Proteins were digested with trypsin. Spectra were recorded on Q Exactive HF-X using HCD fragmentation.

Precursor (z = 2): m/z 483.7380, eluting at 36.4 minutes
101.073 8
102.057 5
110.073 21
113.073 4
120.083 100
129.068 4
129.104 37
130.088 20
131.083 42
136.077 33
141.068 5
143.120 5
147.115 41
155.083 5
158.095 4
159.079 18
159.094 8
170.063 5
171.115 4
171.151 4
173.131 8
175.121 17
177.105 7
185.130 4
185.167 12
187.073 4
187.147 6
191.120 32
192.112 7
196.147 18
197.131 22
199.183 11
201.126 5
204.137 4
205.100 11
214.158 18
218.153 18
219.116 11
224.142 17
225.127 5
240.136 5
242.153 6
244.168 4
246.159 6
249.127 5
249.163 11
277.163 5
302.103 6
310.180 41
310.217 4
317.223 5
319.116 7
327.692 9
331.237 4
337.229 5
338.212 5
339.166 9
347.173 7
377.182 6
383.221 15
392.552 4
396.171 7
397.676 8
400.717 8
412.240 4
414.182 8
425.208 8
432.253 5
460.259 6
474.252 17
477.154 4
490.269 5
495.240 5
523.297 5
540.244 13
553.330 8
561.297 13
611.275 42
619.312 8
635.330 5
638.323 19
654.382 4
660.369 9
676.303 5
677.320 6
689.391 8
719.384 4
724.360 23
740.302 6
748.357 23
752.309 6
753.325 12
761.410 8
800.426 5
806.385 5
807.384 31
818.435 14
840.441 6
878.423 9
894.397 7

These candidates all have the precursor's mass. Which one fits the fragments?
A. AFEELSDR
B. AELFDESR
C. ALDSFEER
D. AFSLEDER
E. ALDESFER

A, peptide AFEELSDR. Ion matches (b and y): 7 for A, 1 for B, 2 for C, 3 for D and 2 for E.

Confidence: firm, 99%
Peaks accounted for:
- 102.057: immonium E
- 120.083: immonium F
- 158.095: y1-NH3
- 175.121: y1
- 191.120: a2
- 219.116: b2
- 377.182: y3
- 490.269: y4
- 619.312: y5
- 677.320: b6
- 748.357: y6
Another precursor seems to contribute: FGTVEDVAK (2+), giving y1 147.115, b2 205.100, y2 218.153, y3 317.223, y4 432.253, y5 561.297, y6 660.369, y7 761.410, y8 818.435